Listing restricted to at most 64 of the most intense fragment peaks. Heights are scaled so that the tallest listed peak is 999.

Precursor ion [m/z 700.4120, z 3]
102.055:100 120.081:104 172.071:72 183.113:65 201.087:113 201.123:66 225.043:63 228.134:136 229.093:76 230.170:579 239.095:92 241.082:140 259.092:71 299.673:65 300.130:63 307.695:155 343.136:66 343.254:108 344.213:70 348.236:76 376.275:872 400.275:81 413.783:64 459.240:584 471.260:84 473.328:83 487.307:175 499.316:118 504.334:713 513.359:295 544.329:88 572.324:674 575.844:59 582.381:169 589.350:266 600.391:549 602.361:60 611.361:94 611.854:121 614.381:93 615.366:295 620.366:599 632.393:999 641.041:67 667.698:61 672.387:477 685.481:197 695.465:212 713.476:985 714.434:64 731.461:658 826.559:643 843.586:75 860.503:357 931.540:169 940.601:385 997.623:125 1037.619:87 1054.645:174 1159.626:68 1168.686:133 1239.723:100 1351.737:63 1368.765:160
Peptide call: (+229.16)-LGISILNGGNAEVQQK(+229.16)
Conf.: confident
Mods: a TMT 6/10/11-plex tag on the N-terminus and a TMT 6/10/11-plex tag on K16 | Formula: C86[13C]8H161N23[15N]2O28 | Theoretical neutral mass: 2098.2152 Da | Precursor error: -0.5 ppm | Matched intensity: 70% | Cleavages seen: 15 of 15 | Protein's organism: Mus musculus | Stretches of unproven order: none
Interpreted peaks:
  102.055 imm(E)
  172.071 internal NG
  183.113 internal IS-H2O
  201.087 internal AE
  201.123 internal IS
  228.134 internal LN
  229.093 internal NGG
  230.170 whole tag
  300.130 internal GGNA
  343.136 internal NGGN
  343.254 b1
  376.275 y1
  400.275 b2
  487.307 y2-NH3
  504.334 y2
  513.359 b3
  582.381 b4-H2O
  600.391 b4
  614.381 y3-H2O
  615.366 y3-NH3
  632.393 y3
  685.481 a5
  695.465 b5-H2O
  713.476 b5
  714.434 y4-NH3
  731.461 y4
  826.559 b6
  860.503 y5
  931.540 y6
  940.601 b7
  997.623 b8
  1037.619 b9-NH3
  1054.645 b9
  1159.626 y9
  1168.686 b10
  1239.723 b11
  1351.737 b12-NH3
  1368.765 b12

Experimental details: The sample comes from Mus musculus. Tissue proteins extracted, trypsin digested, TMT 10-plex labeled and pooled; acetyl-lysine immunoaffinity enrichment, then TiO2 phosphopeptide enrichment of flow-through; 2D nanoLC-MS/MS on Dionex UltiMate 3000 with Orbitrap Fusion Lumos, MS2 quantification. Sample details: strain: C57BL/6J; material: quadriceps muscle; extract: TiO2 phosphopeptide enrichment (acetyl-lysine flow-through); sex: female; mixed groups: young, aged, aged + Corylin, pooled reference. The proteins underwent trypsin digestion. Measured on Orbitrap Fusion Lumos.